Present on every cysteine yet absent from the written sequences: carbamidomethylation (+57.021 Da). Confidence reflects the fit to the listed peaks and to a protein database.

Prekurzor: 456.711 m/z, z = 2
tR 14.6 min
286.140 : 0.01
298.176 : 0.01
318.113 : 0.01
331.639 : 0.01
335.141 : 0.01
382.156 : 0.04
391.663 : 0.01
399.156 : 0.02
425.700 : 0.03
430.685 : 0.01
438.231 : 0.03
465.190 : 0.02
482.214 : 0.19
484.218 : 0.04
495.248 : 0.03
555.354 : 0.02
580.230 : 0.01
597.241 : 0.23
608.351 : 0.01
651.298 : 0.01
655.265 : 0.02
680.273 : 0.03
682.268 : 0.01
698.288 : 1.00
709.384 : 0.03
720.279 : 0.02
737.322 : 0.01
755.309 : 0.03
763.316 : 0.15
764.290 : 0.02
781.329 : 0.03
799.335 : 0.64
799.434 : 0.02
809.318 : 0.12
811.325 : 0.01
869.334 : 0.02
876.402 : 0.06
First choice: LTTDFCR
Confidence: 99%
PTMs: only the fixed ones; Monoisotopic mass: 911.4171 Da; Intensity explained: 73%; Protein match: Uncharacterized protein (PDIGIT_LOCUS4897, A0A9W4XH93); Protein positions: 103-109; Organism: Periconia digitata; Precursor neutral mass: 911.407 Da; Order not fixed by the main ion series: F5-R7
Fragment annotation: b3-H2O (298.176), y6-NH3++ (391.663), y3-NH3 (465.190), y3 (482.214), y4-NH3 (580.230), y4 (597.241), y5-H2O (680.273), y5 (698.288), y6-H2O (781.329), y6 (799.335)

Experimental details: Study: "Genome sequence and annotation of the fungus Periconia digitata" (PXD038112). The sample was taken from Periconia digitata. Experimental condition: strain: Y3 (CNCM I-4278); material: mycelium. Enzymatic digestion was performed using trypsin. Measurements were performed with timsTOF Pro as the instrument.